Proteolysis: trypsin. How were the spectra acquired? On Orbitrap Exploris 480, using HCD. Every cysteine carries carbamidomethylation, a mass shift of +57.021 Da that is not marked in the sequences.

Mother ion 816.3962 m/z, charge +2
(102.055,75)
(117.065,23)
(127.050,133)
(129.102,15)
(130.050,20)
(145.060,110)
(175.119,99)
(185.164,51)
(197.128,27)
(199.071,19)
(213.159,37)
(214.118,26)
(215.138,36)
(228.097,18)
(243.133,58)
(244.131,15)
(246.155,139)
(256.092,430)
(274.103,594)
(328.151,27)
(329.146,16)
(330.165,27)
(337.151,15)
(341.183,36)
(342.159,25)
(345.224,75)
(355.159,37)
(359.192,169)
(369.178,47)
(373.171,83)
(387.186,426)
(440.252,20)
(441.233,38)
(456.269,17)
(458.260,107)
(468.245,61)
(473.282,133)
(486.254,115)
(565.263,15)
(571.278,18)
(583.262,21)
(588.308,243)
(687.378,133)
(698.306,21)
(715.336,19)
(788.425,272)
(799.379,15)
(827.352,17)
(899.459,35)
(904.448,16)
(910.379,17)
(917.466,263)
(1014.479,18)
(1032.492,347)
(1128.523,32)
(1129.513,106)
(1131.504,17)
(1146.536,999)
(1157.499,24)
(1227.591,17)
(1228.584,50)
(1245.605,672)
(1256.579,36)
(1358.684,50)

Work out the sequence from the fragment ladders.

Precursor (2+) at m/z 816.3962: neutral mass 1630.778 Da.

In the y series, reading runs from the C-terminus and begins at water plus a proton (19.018):
y1 175.119: +156.101 = R
y2 246.155: +71.036 = A
y3 345.224: +99.069 = V
y4 473.282: +128.058 = Q
y5 588.308: +115.026 = D
y6 687.378: +99.070 = V
y7 788.425: +101.047 = T
y8 917.466: +129.041 = E
y9 1032.492: +115.026 = D
y10 1146.536: +114.044 = N
y11 1245.605: +99.069 = V
y12 1358.684: +113.079 = L/I
Step from the final y ion to the whole peptide (MH+): 273.10 = maybe C(+57.02) + L/I, or S + W; order not shown

b series, reading in from the N-terminus, initial value a proton (1.007):
b2 145.060: +144.053 = maybe G + S; order not shown
b3 274.103: +129.043 = E
b4 387.186: +113.083 = L/I
b5 486.254: +99.068 = V

Combined: {144.053}ELVNDETVDQVAR. These steps give only the mass of each gap. I and L are not distinguished.

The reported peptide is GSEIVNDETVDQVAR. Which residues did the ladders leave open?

GS weighs 144.053, for the gap of 144.053.
The peptide's calculated mass is 1630.780 Da.

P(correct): 0.99
Fragment ions: imm E 102.055 | a2 117.065 | b2-18 127.050 | b2 145.060 | y1 175.119 | internal-IV-28 185.164 | internal-IV 213.159 | internal-VN 214.118 | internal-EI-28 215.138 | internal-EI 243.133 | y2 246.155 | b3-18 256.092 | b3 274.103 | internal-VND 329.146 | internal-SEI 330.165 | y3 345.224 | a4 359.192 | b4-18 369.178 | b4 387.186 | a5 458.260 | b5-18 468.245 | y4 473.282 | b5 486.254 | y10-17(2+) 565.263 | y5-17 571.278 | y5 588.308 | y6 687.378 | y7 788.425 | y8-18 899.459 | y8 917.466 | y9-18 1014.479 | y9 1032.492 | y10-18 1128.523 | y10-17 1129.513 | y10 1146.536 | y11-18 1227.591 | y11-17 1228.584 | y11 1245.605 | y12 1358.684